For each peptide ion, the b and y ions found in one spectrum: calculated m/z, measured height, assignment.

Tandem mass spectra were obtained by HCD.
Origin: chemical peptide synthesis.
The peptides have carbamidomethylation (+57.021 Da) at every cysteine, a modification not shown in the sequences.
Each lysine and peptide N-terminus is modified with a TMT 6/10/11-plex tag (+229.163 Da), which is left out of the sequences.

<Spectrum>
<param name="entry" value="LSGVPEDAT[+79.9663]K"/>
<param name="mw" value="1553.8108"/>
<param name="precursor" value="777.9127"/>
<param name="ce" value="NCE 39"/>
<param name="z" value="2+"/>
<masses>343.254 376.276 430.286 487.308 586.376 812.472 927.498 998.536</masses>
<heights>0.410 0.450 0.290 1.000 0.660 0.050 0.170 0.030</heights>
<ann>"b1" "y1" "b2" "b3" "b4" "b6" "b7" "b8"</ann>
</Spectrum>

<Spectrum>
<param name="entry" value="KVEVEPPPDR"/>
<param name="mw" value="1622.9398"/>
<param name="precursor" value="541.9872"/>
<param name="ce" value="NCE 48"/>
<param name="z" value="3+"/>
<masses>175.119 242.629 290.146 291.156 294.218 343.752 387.199 408.273 457.807 484.251 522.329 570.855 581.304 587.428 686.497 710.347 809.415 815.539 914.608 938.458 1037.526 1043.650</masses>
<heights>0.840 0.040 0.030 0.020 0.180 0.120 0.130 1.000 0.290 0.190 0.440 0.080 0.590 0.070 0.020 0.010 0.030 0.080 0.020 0.010 0.020 0.010</heights>
<ann>"y1" "y4²⁺" "y2" "y5²⁺" "b1²⁺" "b2²⁺" "y3" "b3²⁺" "b4²⁺" "y4" "b5²⁺" "b6²⁺" "y5" "b1" "b2" "y6" "y7" "b3" "b4" "y8" "y9" "b5"</ann>
</Spectrum>

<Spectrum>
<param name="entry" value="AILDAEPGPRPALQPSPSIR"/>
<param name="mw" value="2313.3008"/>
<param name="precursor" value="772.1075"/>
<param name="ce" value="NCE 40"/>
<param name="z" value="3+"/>
<masses>175.119 280.164 288.203 301.207 375.235 414.291 472.288 527.375 533.306 611.357 625.359 642.402 656.373 659.883 688.394 709.404 713.440 736.920 765.946 784.431 801.442 829.975 836.960 842.482 878.501 894.474 897.515 922.017 939.535 951.016 968.552 970.544 996.556 1007.558 1014.060 1065.605 1070.602 1093.609 1658.943</masses>
<heights>0.520 0.050 0.060 0.620 0.010 0.440 0.160 0.200 0.020 0.030 0.040 1.000 0.390 0.020 0.030 0.050 0.390 0.850 0.110 0.110 0.040 0.130 0.340 0.510 0.020 0.040 0.110 0.040 0.020 0.040 0.080 0.010 0.050 0.050 0.020 0.660 0.050 0.010 0.010</heights>
<ann>"y1" "y5²⁺" "y2" "b1" "y3" "b2" "y4" "b3" "y10²⁺" "y11²⁺" "b10²⁺" "b4" "y6" "y12²⁺" "y13²⁺" "b12²⁺" "b5" "y14²⁺" "b13²⁺" "y7" "y15²⁺" "b14²⁺" "y16²⁺" "b6" "b15²⁺" "y17²⁺" "y8" "b16²⁺" "b7" "y18²⁺" "y9" "b17²⁺" "b8" "y19²⁺" "b18²⁺" "y10" "b19²⁺" "b9" "b14"</ann>
</Spectrum>

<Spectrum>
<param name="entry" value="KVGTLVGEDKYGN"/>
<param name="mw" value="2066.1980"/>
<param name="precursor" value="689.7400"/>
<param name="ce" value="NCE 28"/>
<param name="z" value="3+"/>
<masses>133.061 190.082 294.218 343.752 353.146 372.263 422.786 479.328 506.251 528.863 555.785 557.373 587.428 621.895 679.408 686.497 710.403 825.430 858.037 1011.494 1056.718 1110.563 1223.647</masses>
<heights>0.080 0.020 0.080 0.110 0.030 0.080 0.250 0.640 0.040 1.000 0.050 0.210 0.040 0.290 0.580 0.020 0.260 0.100 0.040 0.310 0.030 0.090 0.040</heights>
<ann>"y1" "y2" "b1²⁺" "b2²⁺" "y3" "b3²⁺" "b4²⁺" "b5²⁺" "y7²⁺" "b6²⁺" "y8²⁺" "b7²⁺" "b1" "b8²⁺" "b9²⁺" "b2" "y4" "y5" "b10²⁺" "y7" "b6" "y8" "y9"</ann>
</Spectrum>

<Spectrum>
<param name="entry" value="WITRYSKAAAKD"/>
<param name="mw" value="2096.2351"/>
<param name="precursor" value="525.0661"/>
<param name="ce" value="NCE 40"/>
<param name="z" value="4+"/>
<masses>393.745 416.250 488.962 489.961 491.303 512.641 518.792 529.334 531.340 536.320 561.338 562.340 574.856 630.381 633.377 656.387 704.414 734.438 768.459 803.977 841.504</masses>
<heights>0.417 1.000 0.042 0.083 0.458 0.083 0.083 0.958 0.458 0.042 0.375 0.708 0.667 0.250 0.833 0.917 0.500 0.125 0.125 0.125 0.042</heights>
<ann>"b4²⁺" "b1" "b8³⁺" "y9³⁺" "y2" "b9³⁺" "b6²⁺" "b2" "y6²⁺" "b10³⁺" "y11³⁺" "y3" "y7²⁺" "b3" "y4" "y8²⁺" "y5" "y9²⁺" "b9²⁺" "b10²⁺" "y11²⁺"</ann>
</Spectrum>

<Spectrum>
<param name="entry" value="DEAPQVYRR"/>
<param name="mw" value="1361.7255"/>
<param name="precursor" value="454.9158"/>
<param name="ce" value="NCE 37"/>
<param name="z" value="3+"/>
<masses>175.119 247.645 297.180 331.220 345.197 361.209 409.735 445.254 474.240 494.283 509.775 545.277 593.352 594.814 642.330 721.410 770.388 818.463 869.457 1032.520</masses>
<heights>0.520 0.020 0.050 0.030 0.230 0.010 0.200 0.330 0.650 0.110 0.260 1.000 0.070 0.110 0.030 0.020 0.110 0.030 0.020 0.010</heights>
<ann>"y1" "y3²⁺" "y4²⁺" "y2" "b1" "y5²⁺" "y6²⁺" "y7²⁺" "b2" "y3" "y8²⁺" "b3" "y4" "b8²⁺" "b4" "y5" "b5" "y6" "b6" "b7"</ann>
</Spectrum>